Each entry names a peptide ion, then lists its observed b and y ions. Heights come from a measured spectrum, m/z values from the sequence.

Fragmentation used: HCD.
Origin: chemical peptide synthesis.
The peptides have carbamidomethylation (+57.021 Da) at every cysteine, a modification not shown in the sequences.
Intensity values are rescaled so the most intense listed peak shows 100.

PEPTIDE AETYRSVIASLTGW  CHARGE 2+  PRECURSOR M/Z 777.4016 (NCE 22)
201.087 5 b2+
205.097 64 y1+
262.119 92 y2+
302.135 3 b3+
363.166 100 y3+
460.745 2 b8++
476.250 28 y4+
496.264 5 b9++
539.780 20 b10++
563.282 40 y5+
596.322 15 b11++
621.299 6 b5+
634.320 47 y6+
646.846 68 b12++
675.357 17 b13++
677.362 5 y12++
708.331 3 b6+
747.404 17 y7+
807.400 25 b7+
920.484 61 b8+
933.504 1 y9+
991.521 50 b9+
1078.553 29 b10+
1089.605 2 y10+
1191.637 65 b11+
1252.668 1 y11+
1292.684 38 b12+
1349.706 25 b13+
1353.716 2 y12+

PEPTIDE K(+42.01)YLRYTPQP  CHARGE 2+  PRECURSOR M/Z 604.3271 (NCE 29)
116.071 54 y1+
334.176 5 b2+
341.182 6 y3+
434.240 43 b6++
482.766 4 b7++
546.795 5 b8++
766.425 6 b5+
867.472 100 b6+
1092.584 75 b8+

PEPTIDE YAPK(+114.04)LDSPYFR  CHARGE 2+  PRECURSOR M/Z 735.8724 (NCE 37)
175.119 18 y1+
235.108 6 b2+
322.187 4 y2+
485.251 2 y3+
570.296 9 y8++
575.282 1 b9++
582.303 24 y4+
618.822 100 y9++
654.341 2 y10++
669.336 98 y5+
784.362 54 y6+
897.446 91 y7+
1139.584 35 y8+
1149.557 2 b9+
1236.637 31 y9+

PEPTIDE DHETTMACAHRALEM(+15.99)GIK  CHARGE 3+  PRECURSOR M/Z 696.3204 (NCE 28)
147.113 16 y1+
253.093 100 b2+
382.136 36 b3+
464.254 3 y4+
483.183 9 b4+
593.296 3 y5+
686.845 27 y12++
691.290 15 b12++
706.380 5 y6+
752.365 8 y13++
802.889 21 y14++
853.413 59 y15++
914.382 8 b16++
917.934 96 y16++
986.464 4 y17++